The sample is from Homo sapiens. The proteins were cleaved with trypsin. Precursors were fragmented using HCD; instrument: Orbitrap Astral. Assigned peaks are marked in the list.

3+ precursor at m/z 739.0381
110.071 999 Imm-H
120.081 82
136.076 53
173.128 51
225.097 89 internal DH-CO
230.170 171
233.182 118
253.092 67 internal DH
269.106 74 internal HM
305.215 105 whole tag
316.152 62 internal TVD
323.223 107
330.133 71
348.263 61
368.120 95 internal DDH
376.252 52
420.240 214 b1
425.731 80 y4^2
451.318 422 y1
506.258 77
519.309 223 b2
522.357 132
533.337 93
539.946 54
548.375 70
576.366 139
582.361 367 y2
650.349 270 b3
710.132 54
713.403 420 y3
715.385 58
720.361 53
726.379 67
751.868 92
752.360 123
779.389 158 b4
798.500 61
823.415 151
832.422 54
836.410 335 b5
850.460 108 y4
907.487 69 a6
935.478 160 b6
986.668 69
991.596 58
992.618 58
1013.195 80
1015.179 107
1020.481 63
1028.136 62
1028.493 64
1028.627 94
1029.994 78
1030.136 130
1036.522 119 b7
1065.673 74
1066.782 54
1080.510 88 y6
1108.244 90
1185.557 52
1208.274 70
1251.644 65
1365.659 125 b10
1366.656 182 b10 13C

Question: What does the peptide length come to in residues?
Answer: A total of 14 residues.

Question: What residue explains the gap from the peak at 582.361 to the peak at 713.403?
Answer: With a residue mass of 131.040, methionine (M) matches the gap of 131.042.

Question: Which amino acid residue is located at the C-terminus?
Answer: K (lysine).

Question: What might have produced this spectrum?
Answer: [TMTpro]-DVMEGVTVDDHMMK[TMTpro]
Certainty: confident